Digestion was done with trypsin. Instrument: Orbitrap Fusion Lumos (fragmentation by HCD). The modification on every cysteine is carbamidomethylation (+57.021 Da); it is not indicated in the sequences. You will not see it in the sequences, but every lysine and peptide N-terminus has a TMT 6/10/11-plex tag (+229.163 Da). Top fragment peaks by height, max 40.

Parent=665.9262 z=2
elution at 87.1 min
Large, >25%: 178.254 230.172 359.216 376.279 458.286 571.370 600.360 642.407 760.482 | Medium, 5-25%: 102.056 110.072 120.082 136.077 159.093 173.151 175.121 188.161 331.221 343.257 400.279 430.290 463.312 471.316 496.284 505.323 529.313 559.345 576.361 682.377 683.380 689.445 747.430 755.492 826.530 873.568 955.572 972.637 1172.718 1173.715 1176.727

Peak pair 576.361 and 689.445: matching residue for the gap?
Measured gap 113.084 versus residue mass 113.084: a match to leucine or isoleucine (L/I).

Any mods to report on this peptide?
No.

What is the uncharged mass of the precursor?
1329.838 Da, where the mass equals 2 times (m/z − 1.00728).

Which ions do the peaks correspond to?
230.172 intact tag; 376.279 y1; 642.407 b4; 359.216 b1; 458.286 b2; 760.482 y5; 571.370 b3; 755.492 b5; 331.221 a1; 576.361 y3; 873.568 y6; 689.445 y4; 430.290 a2; 826.530 b6; 505.323 y2; 972.637 y7; 102.056 immonium E; 955.572 b7

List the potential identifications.
EVIALAEK - high, 99%

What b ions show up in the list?
b1, b2, b3, b4, b5, b6 and b7.